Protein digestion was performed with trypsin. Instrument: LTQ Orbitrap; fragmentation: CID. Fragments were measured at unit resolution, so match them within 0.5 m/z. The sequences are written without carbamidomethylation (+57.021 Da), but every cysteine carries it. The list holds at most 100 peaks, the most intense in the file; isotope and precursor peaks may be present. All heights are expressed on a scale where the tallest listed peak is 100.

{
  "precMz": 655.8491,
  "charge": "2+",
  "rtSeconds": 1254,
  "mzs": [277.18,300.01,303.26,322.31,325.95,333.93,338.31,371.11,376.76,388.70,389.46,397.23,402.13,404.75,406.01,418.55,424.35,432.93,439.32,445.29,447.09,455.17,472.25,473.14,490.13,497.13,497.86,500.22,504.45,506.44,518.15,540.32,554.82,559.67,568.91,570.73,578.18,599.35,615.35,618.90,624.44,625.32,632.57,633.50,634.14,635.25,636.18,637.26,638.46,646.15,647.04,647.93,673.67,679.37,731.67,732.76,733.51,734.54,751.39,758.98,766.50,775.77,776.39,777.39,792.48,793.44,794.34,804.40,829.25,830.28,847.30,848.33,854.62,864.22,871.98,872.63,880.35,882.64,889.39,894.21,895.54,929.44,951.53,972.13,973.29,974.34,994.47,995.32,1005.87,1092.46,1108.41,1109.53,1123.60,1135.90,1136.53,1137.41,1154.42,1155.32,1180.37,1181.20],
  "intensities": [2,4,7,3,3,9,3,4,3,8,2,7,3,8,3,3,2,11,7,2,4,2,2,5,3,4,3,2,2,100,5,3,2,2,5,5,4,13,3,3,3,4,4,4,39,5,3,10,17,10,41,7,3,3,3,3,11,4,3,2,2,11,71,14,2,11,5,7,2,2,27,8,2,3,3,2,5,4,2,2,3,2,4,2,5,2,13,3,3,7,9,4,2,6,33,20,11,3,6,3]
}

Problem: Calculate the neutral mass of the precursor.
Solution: Evaluating 2 × (m/z − 1.00728) gives 1309.684 Da.

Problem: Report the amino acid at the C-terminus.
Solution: Arginine, written R.

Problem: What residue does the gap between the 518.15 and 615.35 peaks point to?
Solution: The gap amounts to 97.20; the matching residue is proline (P) at residue mass 97.05.

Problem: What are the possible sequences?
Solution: LGEFAPTRTYR 0.99

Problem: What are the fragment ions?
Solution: b3+ = 300.01, y2+ = 338.31, y7++ = 432.93, y3+ = 439.32, b4+ = 447.09, b5-H2O+ = 500.22, y8++ = 506.44, b5+ = 518.15, y10++ = 599.35, b6+ = 615.35, prec-H2O++ = 647.04, y5-NH3+ = 679.37, y6-NH3+ = 776.39, y6-NH3+ 13C = 777.39, y6+ = 793.44, y6+ 13C = 794.34, y7-NH3+ = 847.30, y7-NH3+ 13C = 848.33, b8+ = 872.63, y8-NH3+ = 994.47, y8-NH3+ 13C = 995.32, b10+ = 1136.53, b10+ 13C = 1137.41